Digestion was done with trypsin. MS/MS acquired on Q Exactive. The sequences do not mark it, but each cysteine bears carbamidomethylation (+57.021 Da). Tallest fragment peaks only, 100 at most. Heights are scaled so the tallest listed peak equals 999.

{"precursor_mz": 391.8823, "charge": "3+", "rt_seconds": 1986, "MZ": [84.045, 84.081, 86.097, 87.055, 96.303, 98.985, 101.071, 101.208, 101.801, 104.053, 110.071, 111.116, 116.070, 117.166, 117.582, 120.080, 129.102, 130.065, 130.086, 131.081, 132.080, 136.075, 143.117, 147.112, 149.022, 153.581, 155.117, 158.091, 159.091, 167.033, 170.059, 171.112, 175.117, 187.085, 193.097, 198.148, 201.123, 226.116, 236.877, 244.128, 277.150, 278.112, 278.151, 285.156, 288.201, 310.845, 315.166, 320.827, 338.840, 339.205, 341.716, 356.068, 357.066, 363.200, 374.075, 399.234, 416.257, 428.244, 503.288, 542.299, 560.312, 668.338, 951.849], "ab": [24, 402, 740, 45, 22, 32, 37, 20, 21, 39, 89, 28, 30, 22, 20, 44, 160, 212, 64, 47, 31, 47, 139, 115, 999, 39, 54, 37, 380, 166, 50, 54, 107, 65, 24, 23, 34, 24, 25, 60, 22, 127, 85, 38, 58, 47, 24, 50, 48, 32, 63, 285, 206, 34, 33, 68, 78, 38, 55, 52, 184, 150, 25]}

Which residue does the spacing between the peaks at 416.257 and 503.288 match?
The gap equals 87.031 and corresponds to serine (S), which has a residue mass of 87.032.

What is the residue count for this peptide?
Peptide length = 10 residues.

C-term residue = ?
Arginine [R].

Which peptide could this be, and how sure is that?
KDIAWGSQIR - 0.99

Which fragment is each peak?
{"y1 +R": 175.12, "y2 +I": 288.20, "y3 +Q": 416.26, "y4 +S": 503.29, "y5 +G": 560.31, "b2 +KD": 244.13, "b4 +IA": 428.24, "y1-NH3": 158.09, "y3-NH3": 399.23, "y5-H2O": 542.30, "b2-H2O": 226.12, "b3-H2O": 339.21, "imm(Q-NH3)": 84.05, "imm(K-NH3)": 84.08, "imm(L/I)": 86.10, "imm(Q)": 101.07, "imm(W)": 159.09}

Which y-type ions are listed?
y1, y2, y3, y4 and y5.